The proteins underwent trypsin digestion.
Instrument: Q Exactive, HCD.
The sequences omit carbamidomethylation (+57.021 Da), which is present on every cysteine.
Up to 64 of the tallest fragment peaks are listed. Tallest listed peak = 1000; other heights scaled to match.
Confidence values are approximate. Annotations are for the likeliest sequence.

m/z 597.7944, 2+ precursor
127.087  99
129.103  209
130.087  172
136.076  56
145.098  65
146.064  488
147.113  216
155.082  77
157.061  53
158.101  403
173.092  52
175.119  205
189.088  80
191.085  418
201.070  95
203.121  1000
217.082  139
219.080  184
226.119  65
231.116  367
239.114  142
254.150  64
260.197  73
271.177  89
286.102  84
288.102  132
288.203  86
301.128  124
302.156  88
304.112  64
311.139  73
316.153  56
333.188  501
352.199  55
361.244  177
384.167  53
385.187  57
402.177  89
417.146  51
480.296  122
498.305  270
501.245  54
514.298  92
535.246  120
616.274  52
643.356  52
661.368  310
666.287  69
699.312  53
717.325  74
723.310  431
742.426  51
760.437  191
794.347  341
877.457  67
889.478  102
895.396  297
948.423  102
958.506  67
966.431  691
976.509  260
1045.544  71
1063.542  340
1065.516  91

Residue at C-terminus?
K, lysine.

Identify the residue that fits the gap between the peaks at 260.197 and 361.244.
Taking the difference yields 101.047, in agreement with threonine (T), residue mass 101.048.

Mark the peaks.
147.113 = y1 +K; 260.197 = y2 +L; 361.244 = y3 +T; 498.305 = y4 +H; 661.368 = y5 +Y; 760.437 = y6 +V; 889.478 = y7 +E; 976.509 = y8 +S; 1063.542 = y9 +S; 219.080 = b2 +MS; 129.103 = y1-H2O; 130.087 = y1-NH3; 480.296 = y4-H2O; 643.356 = y5-H2O; 742.426 = y6-H2O; 958.506 = y8-H2O; 201.070 = b2-H2O; 288.102 = b3-H2O; 417.146 = b4-H2O; 191.085 = a2; 286.102 = SSE-H2O internal; 304.112 = SSE internal; 316.153 = SEV internal; 352.199 = HTL internal; 384.167 = YHT-H2O internal; 402.177 = YHT internal; 501.245 = VYHT internal; 136.076 = imm Y

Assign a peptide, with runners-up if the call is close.
MSSEVYHTLK
Posterior probability: 0.99
Not ruled out: none close

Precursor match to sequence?
The calculated m/z comes out at 597.7948, for an error of -0.7 ppm.

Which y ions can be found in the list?
y1, y2, y3, y4, y5, y6, y7, y8 and y9.

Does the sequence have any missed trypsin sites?
None present.